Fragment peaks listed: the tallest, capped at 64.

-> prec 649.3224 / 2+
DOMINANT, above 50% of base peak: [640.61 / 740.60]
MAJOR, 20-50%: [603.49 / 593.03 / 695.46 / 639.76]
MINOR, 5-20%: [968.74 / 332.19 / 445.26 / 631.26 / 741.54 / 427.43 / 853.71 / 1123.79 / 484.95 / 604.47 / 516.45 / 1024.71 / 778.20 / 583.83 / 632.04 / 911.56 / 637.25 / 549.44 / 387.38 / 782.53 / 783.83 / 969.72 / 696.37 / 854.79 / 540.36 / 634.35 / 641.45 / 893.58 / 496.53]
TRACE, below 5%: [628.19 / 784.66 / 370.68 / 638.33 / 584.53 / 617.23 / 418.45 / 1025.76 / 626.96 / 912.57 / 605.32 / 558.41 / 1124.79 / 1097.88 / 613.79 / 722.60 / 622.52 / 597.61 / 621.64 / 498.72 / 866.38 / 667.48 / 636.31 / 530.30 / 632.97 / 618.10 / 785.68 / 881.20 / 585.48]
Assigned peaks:
  387.38 y3
  516.45 y4
  603.49 y5
  740.60 y6
  853.71 y7
  968.74 y8
  484.95 y8 2+
  1097.88 y9
  593.03 y10 2+
  445.26 b4
  558.41 b5
  695.46 b6
  782.53 b7
  911.56 b8
  1024.71 b9
  1123.79 b10
  722.60 y6-H2O
  540.36 b5-H2O
  893.58 b8-H2O
  667.48 a6
  427.43 b4-H2O or y7 2+
  640.61 parent-H2O 2+
  604.47 y5 iso1
  696.37 b6 iso1
  741.54 y6 iso1
  854.79 y7 iso1
  912.57 b8 iso1
  969.72 y8 iso1
  1025.76 b9 iso1
  1124.79 b10 iso1
Interpretation: (+42.01)-ASEDLHSELVR
Match confidence: confident, 99%
Runners-up: none close
PTMs: acetylation on the N-terminus | Formula: C54H88N16O21 | Calculated monoisotopic mass: 1296.6310 Da | Mass error: -0.6 ppm | Intensity explained: 71% | Neutral mass: 1296.630 Da | Order taken from the database: none

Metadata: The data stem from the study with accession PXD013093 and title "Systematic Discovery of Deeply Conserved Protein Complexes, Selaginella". The sample was taken from Selaginella moellendorffii. Experimental condition: run type: fraction series; material: green tissue; extract: native protein extract, size exclusion chromatography; fraction: SEC fraction 23. Cleavage enzyme: trypsin. The experiment used Orbitrap Fusion Lumos as its mass spectrometer. Low-resolution MS/MS; allow 0.5 m/z on fragment masses.